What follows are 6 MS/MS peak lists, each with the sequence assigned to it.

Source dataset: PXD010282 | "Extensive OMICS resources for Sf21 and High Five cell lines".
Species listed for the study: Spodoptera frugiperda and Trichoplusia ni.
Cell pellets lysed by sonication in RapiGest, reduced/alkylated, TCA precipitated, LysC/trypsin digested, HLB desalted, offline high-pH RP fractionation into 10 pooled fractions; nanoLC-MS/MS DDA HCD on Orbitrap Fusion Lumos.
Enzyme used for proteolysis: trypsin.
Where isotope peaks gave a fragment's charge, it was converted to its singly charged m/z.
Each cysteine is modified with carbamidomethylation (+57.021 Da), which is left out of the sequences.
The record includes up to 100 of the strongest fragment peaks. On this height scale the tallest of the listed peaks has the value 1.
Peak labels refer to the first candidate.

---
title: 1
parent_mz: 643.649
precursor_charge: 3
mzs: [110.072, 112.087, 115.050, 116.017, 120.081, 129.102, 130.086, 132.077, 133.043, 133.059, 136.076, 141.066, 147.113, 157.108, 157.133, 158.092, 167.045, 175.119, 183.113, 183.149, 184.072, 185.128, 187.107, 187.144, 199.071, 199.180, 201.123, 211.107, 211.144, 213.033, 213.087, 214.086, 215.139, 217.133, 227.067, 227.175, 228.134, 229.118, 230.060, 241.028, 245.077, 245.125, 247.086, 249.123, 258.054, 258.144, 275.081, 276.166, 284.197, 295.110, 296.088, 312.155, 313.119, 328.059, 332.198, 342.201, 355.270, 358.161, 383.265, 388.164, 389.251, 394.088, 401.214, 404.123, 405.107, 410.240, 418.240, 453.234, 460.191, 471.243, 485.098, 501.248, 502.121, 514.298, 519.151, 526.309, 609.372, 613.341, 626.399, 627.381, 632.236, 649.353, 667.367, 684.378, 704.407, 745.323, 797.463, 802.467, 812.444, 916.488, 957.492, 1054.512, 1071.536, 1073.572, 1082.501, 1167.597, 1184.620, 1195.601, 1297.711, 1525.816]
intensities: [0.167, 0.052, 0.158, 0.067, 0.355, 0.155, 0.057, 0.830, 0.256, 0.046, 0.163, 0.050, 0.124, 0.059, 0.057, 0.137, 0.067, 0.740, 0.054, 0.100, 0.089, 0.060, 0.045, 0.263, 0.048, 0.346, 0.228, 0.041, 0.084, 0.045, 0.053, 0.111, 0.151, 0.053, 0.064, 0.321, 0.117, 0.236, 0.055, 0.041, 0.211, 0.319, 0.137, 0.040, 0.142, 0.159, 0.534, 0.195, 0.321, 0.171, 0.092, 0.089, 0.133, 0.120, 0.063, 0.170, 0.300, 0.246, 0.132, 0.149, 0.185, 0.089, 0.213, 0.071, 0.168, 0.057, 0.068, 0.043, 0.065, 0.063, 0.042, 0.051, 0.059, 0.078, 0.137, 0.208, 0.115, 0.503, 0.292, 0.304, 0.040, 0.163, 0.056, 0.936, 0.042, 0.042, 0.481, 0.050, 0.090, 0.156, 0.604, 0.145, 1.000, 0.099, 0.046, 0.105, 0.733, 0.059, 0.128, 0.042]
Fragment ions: {"Imm-H": 110.072, "Imm-R-NH3": 112.087, "Imm-C(cam)": 133.043, "y1-H2O": 157.108, "int(LA-CO)": 157.133, "y1-NH3": 158.092, "y1": 175.119, "int(LA)": 185.128, "int(LT-CO)": 187.144, "int(IL-CO)": 199.180, "int(DI-CO)": 201.123, "int(LT)": 215.139, "int(ED-H2O)": 227.067, "int(IL)": 227.175, "int(LN)": 228.134, "int(DI)": 229.118, "int(ED)": 245.077, "a2": 247.086, "b2-NH3": 258.054, "b2": 275.081, "y2": 276.166, "int(DIL)": 342.201, "int(EDI)": 358.161, "int(LNC)": 388.164, "y3": 389.251, "b3": 404.123, "int(CED)": 405.107, "int(EDIL)": 471.243, "int(LLNC)": 501.248, "b4-NH3": 502.121, "b4": 519.151, "y4": 526.309, "y5": 613.341, "b5": 632.236, "y11^2": 649.353, "y6": 684.378, "b6": 745.323, "y7": 797.463, "y8": 957.492, "y9-NH3": 1054.512, "y9": 1071.536, "y10-NH3": 1167.597, "y10": 1184.620, "y11": 1297.711, "y13": 1525.816}
Peptide call: NCEDILLNCLASHLTR
Confidence: 99%
Explained intensity: 62% | Bonds covered: 14 of 15 | Neutral mass: 1927.925 Da

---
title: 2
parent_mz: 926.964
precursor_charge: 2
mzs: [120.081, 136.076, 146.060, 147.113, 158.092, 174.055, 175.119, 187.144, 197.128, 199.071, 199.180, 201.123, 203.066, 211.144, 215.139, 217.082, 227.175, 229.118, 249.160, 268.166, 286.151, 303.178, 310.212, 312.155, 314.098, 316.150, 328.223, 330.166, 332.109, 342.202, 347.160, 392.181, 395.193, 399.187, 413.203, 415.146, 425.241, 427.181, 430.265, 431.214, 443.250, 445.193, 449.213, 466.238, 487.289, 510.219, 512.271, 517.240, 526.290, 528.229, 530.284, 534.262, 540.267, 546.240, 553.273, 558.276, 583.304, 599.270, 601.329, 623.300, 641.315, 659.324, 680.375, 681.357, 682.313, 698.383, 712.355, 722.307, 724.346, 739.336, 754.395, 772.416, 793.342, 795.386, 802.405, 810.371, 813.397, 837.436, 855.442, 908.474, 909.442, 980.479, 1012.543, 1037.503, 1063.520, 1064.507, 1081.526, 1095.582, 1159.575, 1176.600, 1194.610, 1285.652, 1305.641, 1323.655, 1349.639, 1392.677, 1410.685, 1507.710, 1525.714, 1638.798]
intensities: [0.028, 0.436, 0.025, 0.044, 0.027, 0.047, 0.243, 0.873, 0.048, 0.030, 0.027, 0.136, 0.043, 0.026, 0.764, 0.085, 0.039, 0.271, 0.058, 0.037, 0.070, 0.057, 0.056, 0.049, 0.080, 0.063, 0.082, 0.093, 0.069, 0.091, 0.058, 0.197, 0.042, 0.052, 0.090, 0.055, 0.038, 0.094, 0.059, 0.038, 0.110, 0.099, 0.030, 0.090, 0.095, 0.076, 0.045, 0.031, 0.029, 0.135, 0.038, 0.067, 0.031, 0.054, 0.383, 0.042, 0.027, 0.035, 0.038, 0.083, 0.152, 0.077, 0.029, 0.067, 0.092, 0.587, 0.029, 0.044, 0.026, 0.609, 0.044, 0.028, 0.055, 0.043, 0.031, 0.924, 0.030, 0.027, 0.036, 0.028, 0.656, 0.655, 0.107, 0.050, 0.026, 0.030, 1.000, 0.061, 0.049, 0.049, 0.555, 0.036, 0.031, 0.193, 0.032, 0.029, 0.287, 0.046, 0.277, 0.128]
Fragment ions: {"Imm-Y": 136.076, "y1-NH3": 158.092, "y1": 175.119, "a2": 187.144, "b2-H2O": 197.128, "int(SE-H2O)": 199.071, "int(LL-CO)": 199.180, "int(LD-CO)": 201.123, "int(DS)": 203.066, "b2": 215.139, "int(SE)": 217.082, "int(LL)": 227.175, "int(LD)": 229.118, "y2-NH3": 286.151, "y2": 303.178, "b3-H2O": 310.212, "int(SEL-H2O)": 312.155, "int(DSE-H2O)": 314.098, "int(LDS)": 316.150, "b3": 328.223, "int(SEL)": 330.166, "int(DSE)": 332.109, "int(LLD)": 342.202, "b4-H2O": 425.241, "int(SELT)": 431.214, "b4": 443.250, "int(LDSE)": 445.193, "y3-NH3": 449.213, "y3": 466.238, "b5-H2O": 512.271, "b5": 530.284, "y4": 553.273, "b6-H2O": 641.315, "b6": 659.324, "y5": 682.313, "y6-NH3": 722.307, "y6": 739.336, "b7-H2O": 754.395, "y7-NH3": 793.342, "y7": 810.371, "b8-H2O": 855.442, "y8": 909.442, "y9": 980.479, "y10-H2O": 1063.520, "y10-NH3": 1064.507, "y10": 1081.526, "y11-H2O": 1176.600, "y11": 1194.610, "y12-H2O": 1305.641, "y12": 1323.655, "y13-H2O": 1392.677, "y13": 1410.685, "y14-H2O": 1507.710, "y14": 1525.714, "y15": 1638.798}
Peptide call: TLLDSELTAVAGESYQR
Confidence: 99%
Explained intensity: 78% | Bonds covered: 15 of 16 | Neutral mass: 1851.913 Da

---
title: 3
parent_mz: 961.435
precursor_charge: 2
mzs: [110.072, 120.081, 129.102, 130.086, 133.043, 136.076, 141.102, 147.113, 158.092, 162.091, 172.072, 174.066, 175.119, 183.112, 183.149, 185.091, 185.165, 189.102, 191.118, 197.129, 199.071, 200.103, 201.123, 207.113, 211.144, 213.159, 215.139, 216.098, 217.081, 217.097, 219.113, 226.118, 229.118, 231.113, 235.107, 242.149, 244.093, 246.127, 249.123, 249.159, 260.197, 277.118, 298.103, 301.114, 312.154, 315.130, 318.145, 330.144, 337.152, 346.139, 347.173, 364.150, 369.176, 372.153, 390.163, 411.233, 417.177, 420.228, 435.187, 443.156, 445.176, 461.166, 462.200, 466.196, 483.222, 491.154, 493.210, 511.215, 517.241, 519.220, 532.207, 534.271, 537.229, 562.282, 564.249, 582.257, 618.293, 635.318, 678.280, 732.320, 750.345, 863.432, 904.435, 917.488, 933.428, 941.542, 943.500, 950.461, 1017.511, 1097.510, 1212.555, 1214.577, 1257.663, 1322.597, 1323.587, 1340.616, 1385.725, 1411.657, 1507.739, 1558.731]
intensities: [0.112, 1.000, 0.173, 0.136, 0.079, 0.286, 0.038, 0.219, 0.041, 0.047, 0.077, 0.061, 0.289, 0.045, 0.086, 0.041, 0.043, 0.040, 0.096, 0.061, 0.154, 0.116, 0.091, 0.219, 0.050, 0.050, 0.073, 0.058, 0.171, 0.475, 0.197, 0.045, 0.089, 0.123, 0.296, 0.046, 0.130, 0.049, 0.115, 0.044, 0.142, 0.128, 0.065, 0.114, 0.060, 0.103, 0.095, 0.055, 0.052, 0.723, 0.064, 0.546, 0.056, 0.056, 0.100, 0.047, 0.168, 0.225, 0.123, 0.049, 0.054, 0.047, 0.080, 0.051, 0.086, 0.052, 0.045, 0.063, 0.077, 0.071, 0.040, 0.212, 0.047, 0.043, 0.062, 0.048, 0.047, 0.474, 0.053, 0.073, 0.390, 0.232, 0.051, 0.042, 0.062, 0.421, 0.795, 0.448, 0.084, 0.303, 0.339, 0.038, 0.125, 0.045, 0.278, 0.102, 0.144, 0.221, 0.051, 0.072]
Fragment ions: {"Imm-F": 120.081, "y1-H2O": 129.102, "y1-NH3": 130.086, "Imm-C(cam)": 133.043, "y1": 147.113, "int(SL-H2O)": 183.112, "int(FA-CO)": 191.118, "int(SE-H2O)": 199.071, "int(AQ)": 200.103, "int(SL)": 201.123, "a2": 207.113, "int(TN)": 216.098, "int(SE)": 217.081, "b2-H2O": 217.097, "int(FA)": 219.113, "int(LD)": 229.118, "b2": 235.107, "int(QD)": 244.093, "int(EF-CO)": 249.123, "y2": 260.197, "int(EF)": 277.118, "int(AQD)": 315.130, "b3-H2O": 346.139, "int(FAQ)": 347.173, "b3": 364.150, "y3": 420.228, "int(SEFA)": 435.187, "int(FAQD)": 462.200, "a4": 483.222, "int(DTNC)": 491.154, "b4-H2O": 493.210, "b4": 511.215, "y4-NH3": 517.241, "y4": 534.271, "b5-H2O": 564.249, "b5": 582.257, "y5-NH3": 618.293, "y5": 635.318, "y6": 750.345, "y7": 863.432, "y8-NH3": 933.428, "y8": 950.461, "y10": 1212.555, "y11-H2O": 1322.597, "y11-NH3": 1323.587, "y11": 1340.616, "y12": 1411.657, "y13": 1558.731}
Peptide call: FSEFAQDFSLDTNCLK
Confidence: 99%
Explained intensity: 64% | Bonds covered: 13 of 15 | Neutral mass: 1920.855 Da

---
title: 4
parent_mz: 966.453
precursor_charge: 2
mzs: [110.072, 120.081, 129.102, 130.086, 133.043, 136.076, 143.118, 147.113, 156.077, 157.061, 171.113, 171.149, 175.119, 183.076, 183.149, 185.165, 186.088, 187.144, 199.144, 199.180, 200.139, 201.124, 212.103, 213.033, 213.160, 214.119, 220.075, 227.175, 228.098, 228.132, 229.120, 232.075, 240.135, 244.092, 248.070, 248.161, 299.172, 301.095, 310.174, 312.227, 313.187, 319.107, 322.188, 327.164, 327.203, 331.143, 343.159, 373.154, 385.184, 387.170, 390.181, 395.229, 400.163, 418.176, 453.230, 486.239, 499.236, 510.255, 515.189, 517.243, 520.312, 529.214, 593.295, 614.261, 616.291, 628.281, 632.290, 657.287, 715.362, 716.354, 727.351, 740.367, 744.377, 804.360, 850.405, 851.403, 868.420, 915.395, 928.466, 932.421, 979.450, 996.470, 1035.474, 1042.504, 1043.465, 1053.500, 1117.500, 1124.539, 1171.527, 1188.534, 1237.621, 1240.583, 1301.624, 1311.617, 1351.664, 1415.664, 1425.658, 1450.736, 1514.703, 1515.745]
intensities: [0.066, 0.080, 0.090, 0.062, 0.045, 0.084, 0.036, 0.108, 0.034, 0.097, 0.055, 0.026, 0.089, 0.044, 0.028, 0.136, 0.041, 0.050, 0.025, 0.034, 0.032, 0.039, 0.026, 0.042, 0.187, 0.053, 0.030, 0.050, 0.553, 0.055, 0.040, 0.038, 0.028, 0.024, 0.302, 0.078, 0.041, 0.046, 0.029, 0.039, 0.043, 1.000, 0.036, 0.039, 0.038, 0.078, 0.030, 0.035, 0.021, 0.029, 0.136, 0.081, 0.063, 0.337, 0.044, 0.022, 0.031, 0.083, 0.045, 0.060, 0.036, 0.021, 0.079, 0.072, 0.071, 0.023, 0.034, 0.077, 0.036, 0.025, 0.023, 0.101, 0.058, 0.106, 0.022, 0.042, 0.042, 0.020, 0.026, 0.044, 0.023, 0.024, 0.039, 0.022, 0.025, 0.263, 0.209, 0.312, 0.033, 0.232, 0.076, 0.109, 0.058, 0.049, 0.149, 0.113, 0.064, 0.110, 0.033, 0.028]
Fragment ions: {"Imm-F": 120.081, "y1-H2O": 129.102, "y1-NH3": 130.086, "Imm-C(cam)": 133.043, "int(AV-CO)": 143.118, "y1": 147.113, "int(AV)": 171.113, "int(VV-CO)": 171.149, "int(GQ)": 186.088, "int(VV)": 199.144, "int(VN)": 214.119, "a2": 220.075, "int(CA)": 232.075, "b2": 248.070, "y2": 248.161, "int(NLA)": 299.172, "b3-H2O": 301.095, "int(VVN)": 313.187, "b3": 319.107, "int(VNL)": 327.203, "int(CAV)": 331.143, "int(AGQQ)": 385.184, "a4": 390.181, "y3": 395.229, "b4-H2O": 400.163, "b4": 418.176, "b5-H2O": 499.236, "y4": 510.255, "b5": 517.243, "y5-CH4SO": 593.295, "b6-NH3": 614.261, "y5": 657.287, "b7-NH3": 727.351, "y6-CH4SO": 740.367, "b7": 744.377, "y6": 804.360, "y7-CH4SO": 868.420, "y7-NH3": 915.395, "y7": 932.421, "y9-CH4SO": 1053.500, "y9": 1117.500, "y10-CH4SO": 1124.539, "y10": 1188.534, "y11-CH4SO": 1237.621, "y11": 1301.624, "y12-CH4SO": 1351.664, "y12": 1415.664, "y13-CH4SO": 1450.736}
Peptide call: SCAVVNLAGQQFM[Oxidation]DFTK
Confidence: 99%
Explained intensity: 65% | Bonds covered: 14 of 16 | Neutral mass: 1930.891 Da

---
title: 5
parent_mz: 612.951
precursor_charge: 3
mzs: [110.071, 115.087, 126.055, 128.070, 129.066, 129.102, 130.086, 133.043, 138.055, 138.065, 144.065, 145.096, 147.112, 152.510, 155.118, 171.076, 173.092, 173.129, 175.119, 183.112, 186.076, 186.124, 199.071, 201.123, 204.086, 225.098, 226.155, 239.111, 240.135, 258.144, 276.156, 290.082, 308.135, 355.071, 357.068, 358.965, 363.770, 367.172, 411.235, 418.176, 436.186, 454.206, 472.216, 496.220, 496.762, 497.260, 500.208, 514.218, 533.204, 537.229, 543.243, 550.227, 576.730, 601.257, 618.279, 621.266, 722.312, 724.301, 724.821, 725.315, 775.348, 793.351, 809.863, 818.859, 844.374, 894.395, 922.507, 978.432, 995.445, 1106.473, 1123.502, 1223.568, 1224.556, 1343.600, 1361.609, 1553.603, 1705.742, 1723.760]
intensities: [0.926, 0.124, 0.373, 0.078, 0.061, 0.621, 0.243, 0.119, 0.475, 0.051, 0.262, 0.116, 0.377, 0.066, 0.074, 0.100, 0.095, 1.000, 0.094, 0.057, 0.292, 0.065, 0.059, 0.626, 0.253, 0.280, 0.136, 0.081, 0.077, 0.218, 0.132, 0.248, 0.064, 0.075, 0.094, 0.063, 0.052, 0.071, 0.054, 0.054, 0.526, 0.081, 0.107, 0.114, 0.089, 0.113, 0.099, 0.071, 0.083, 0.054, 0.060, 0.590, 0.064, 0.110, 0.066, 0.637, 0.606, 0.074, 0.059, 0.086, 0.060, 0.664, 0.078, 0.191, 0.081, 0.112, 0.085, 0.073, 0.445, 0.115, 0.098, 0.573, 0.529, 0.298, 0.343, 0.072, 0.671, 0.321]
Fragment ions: {"Imm-H": 110.071, "y1-H2O": 129.102, "y1-NH3": 130.086, "Imm-C(cam)": 133.043, "int(TA-CO)": 145.096, "y1": 147.112, "int(TA)": 173.092, "a2": 173.129, "b2-H2O": 183.112, "b2": 201.123, "int(SH)": 225.098, "y2-H2O": 258.144, "y2": 276.156, "int(CE)": 290.082, "int(HTQ)": 367.172, "y3-H2O": 418.176, "y3": 436.186, "int(SHTQ)": 454.206, "y4-NH3": 533.204, "y4": 550.227, "y5": 621.266, "y6": 722.312, "y13^2": 724.821, "y14^2": 775.348, "y7": 793.351, "y15-H2O^2": 809.863, "y15^2": 818.859, "y8": 894.395, "y9": 995.445, "y10-NH3": 1106.473, "y10": 1123.502, "y11": 1224.556, "y12-H2O": 1343.600, "y12": 1361.609, "y16-H2O": 1705.742, "y16": 1723.760}
Peptide call: ISSTSHTQTTATANCEK
Confidence: 99%
Explained intensity: 70% | Bonds covered: 16 of 16 | Neutral mass: 1835.831 Da

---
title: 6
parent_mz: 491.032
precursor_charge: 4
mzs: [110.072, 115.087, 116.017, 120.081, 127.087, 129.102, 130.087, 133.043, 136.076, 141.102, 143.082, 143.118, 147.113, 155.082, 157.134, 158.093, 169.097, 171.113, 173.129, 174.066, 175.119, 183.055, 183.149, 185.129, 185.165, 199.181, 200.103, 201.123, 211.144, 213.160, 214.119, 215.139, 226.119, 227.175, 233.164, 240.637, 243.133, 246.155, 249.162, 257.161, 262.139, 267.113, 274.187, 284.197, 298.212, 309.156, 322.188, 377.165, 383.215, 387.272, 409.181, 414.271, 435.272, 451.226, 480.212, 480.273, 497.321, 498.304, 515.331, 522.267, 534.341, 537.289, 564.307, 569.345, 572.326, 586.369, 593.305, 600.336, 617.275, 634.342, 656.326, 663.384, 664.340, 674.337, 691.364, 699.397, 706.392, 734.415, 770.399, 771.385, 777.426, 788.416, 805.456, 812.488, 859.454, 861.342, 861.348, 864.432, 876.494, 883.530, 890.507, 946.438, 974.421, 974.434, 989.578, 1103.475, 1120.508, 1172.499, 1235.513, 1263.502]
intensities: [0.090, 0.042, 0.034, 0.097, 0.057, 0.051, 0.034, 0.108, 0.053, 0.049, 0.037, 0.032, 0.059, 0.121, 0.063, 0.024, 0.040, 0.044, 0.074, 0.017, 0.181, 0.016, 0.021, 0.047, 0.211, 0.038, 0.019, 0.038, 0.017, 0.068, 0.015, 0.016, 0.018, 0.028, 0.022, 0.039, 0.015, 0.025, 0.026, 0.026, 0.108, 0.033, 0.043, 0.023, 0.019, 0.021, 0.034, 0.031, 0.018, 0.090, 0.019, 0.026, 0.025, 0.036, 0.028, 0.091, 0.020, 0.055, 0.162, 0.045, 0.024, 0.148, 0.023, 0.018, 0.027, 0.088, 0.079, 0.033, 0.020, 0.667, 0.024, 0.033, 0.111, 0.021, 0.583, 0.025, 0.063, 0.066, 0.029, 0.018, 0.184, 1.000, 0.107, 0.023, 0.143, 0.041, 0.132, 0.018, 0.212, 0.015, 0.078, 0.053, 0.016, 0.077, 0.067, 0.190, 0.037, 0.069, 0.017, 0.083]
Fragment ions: {"Imm-H": 110.072, "int(AA-CO)": 115.087, "int(PG-CO)": 127.087, "int(AP-CO)": 141.102, "int(AA)": 143.082, "int(PG)": 155.082, "int(LA-CO)": 157.134, "y1-NH3": 158.093, "int(AP)": 169.097, "y1": 175.119, "int(LA)": 185.129, "a2": 185.165, "int(LL-CO)": 199.181, "b2": 213.160, "int(AAA)": 214.119, "int(APG)": 226.119, "int(LL)": 227.175, "y4^2": 240.637, "y2": 246.155, "b3": 284.197, "int(LAL)": 298.212, "int(PGPG)": 309.156, "int(ALH)": 322.188, "y3": 383.215, "int(HEAA)": 409.181, "int(LALH)": 435.272, "y4": 480.273, "b5": 534.341, "y5": 537.289, "y6": 634.342, "b6": 663.384, "y7-NH3": 674.337, "y7": 691.364, "b7": 734.415, "y8-NH3": 771.385, "y8": 788.416, "b8": 805.456, "y9": 859.454, "b9": 876.494, "b10": 989.578}
Peptide call: VLALHEAAALLAPGPGPHAR
Confidence: 99%
Explained intensity: 60% | Bonds covered: 17 of 19 | Taxon: Spodoptera frugiperda | Neutral mass: 1960.099 Da